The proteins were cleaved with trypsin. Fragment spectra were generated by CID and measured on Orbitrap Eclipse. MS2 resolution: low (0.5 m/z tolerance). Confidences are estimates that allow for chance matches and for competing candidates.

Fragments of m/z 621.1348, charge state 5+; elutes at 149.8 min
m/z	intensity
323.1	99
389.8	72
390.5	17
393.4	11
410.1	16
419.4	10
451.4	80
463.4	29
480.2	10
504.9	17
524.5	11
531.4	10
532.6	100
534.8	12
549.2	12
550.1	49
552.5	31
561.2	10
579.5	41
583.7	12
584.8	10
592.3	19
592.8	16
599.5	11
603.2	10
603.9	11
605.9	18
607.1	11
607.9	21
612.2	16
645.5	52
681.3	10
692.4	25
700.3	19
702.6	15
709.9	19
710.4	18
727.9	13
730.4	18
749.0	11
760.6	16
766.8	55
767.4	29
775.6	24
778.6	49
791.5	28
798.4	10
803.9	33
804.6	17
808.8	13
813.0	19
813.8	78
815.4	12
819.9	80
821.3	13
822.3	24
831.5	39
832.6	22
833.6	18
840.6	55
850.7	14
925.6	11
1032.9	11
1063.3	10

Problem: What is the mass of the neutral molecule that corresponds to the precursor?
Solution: Mass (neutral) 3100.638 Da, computed as (m/z − 1.00728) × 5.

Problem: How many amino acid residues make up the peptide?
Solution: 21 amino acid residues.

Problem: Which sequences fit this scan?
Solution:
* [TMTpro]-NIIPFDQMTIDDLNEIFPETK[TMTpro] - 0.99

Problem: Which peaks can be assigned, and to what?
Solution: 451.4 = y1; 645.5 = b3; 778.6 = y4; 552.5 = y2; 463.4 = y5^2; 813.0 = y11^2; 1032.9 = b15^2; 925.6 = y5; 419.4 = b1